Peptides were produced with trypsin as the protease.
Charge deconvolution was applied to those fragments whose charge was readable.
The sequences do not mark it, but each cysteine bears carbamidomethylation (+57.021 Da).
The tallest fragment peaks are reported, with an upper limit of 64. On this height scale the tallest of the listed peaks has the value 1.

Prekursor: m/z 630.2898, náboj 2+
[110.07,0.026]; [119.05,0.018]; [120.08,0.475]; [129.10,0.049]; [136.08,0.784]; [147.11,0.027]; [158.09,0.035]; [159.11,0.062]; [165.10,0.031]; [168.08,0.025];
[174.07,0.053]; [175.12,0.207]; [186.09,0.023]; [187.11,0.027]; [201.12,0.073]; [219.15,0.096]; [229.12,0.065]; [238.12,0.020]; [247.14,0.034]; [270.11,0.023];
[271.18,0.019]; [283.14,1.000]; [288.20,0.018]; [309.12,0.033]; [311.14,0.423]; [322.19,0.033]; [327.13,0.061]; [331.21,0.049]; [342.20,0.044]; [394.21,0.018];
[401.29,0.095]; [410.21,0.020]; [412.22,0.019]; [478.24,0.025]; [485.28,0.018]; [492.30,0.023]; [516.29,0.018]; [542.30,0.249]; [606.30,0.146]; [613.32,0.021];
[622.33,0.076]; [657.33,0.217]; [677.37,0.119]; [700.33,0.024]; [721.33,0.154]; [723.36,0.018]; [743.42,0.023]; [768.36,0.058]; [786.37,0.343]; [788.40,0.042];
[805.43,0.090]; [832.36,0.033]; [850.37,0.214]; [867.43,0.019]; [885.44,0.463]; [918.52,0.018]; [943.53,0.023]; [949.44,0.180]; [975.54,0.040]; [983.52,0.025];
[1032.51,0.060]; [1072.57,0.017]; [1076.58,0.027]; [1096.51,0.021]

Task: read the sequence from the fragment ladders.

The precursor has m/z 630.2898 and charge 2+, which gives a neutral mass of 1258.565 Da.

y ladder from the C-terminus, baseline water + proton = 19.018:
y1 175.12: +156.10 = R
y(n) 331.21: +156.09 = a gap that could be R, or G + V
y(n) 478.24: +147.03 = M(+15.99)
y(n) 606.30: +128.06 = a gap that could be Q, or A + G
y(n) 721.33: +115.03 = maybe D
y(n) 850.37: +129.04 = E
y(n) 949.44: +99.07 = V
y(n) 1096.51: +147.07 = F
Mass difference, last y ion to MH+: 163.06 = Y

b series, reading in from the N-terminus, initial value a proton (1.007):
b2 311.14: +310.13 = a gap that could be F + Y
b3 410.21: +99.07 = V

Partial sequence: YFVE<gap 115.03><gap 128.06>M(+15.99)<gap 156.09>R.

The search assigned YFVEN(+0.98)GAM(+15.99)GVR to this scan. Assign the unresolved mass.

115.03 Da is N(+0.98), whose residues add up to 115.027.
128.06 Da is GA, whose residues add up to 128.059.
156.09 Da is GV, whose residues add up to 156.090.
Peptide mass: 1258.565 Da (calculated).

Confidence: high, 99%
Fragment matches: imm. F at 120.08 | imm. Y at 136.08 | y1-17 at 158.09 | y1 at 175.12 | internal VE-28 at 201.12 | internal FV-28 at 219.15 | internal VE at 229.12 | internal FV at 247.14 | a2 at 283.14 | b2 at 311.14 | y3 at 331.21 | b3 at 410.21 | y4 at 478.24 | y5-64 at 485.28 | y6-64 at 542.30 | y6 at 606.30 | y7-64 at 657.33 | y7 at 721.33 | y8-64 at 786.37 | y8-18 at 832.36 | y8 at 850.37 | y9-64 at 885.44 | y9 at 949.44 | y10-64 at 1032.51 | y10 at 1096.51